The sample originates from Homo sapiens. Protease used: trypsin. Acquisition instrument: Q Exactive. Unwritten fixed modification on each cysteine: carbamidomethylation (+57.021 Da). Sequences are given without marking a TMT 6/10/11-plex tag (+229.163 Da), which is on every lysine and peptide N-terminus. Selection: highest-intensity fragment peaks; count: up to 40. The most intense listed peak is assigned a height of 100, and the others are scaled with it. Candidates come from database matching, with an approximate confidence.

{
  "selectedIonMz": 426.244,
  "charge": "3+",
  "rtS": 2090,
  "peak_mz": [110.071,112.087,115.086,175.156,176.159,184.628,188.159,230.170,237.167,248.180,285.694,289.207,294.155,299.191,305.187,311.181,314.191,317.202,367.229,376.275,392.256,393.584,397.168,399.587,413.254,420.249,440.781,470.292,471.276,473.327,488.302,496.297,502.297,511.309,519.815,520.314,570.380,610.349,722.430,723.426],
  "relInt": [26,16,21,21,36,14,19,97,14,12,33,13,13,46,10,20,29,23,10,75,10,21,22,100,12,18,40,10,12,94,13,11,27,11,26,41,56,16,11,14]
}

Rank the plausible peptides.
S[+79.9663]PGRPPK (confident)

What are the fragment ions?
112.087: immonium R-17 | 230.170: cleaved tag | 237.167: y(2)^2+ | 285.694: y(3)^2+ | 305.187: b(4)-98^2+ | 311.181: internal PGR | 376.275: y(1) | 392.256: y(5)^2+ | 393.584: parent-98^3+ | 397.168: b(1) | 440.781: y(6)^2+ | 473.327: y(2) | 570.380: y(3)

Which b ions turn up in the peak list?
b1.

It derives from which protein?
Delta(14)-sterol reductase LBR (LBR, Q14739), residues 86 to 92.

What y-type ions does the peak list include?
y1, y2, y3, y5 and y6.

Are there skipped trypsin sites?
None.